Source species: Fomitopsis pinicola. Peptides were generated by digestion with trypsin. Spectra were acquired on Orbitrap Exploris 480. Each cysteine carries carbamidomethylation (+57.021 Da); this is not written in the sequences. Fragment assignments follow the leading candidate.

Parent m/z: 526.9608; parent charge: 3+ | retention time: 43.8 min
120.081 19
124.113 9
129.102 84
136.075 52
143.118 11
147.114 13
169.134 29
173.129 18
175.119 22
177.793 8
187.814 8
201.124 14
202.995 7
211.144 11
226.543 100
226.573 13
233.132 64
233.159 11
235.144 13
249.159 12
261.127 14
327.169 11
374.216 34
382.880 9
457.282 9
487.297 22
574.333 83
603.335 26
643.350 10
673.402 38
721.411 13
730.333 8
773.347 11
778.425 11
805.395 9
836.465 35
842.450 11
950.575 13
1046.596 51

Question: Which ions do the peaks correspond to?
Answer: y1 +R at 175.119, y3 +AQ at 374.216, y4 +L at 487.297, y5 +S at 574.333, y6 +V at 673.402, y7 +Y at 836.465, y9 +PL at 1046.596, b2 +M(+15.99)I at 261.127, b11(2+) at 603.335, a2 at 233.132, SL-CO internal at 173.129, SL internal at 201.124, PL internal at 211.144, Imm-Y at 136.075

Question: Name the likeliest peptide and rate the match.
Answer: M(+15.99)IGSKPLYVSLAQR
ID confidence: very high

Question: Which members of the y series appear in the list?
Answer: y1, y3, y4, y5, y6, y7 and y9.

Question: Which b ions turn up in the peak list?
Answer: b2 and b11.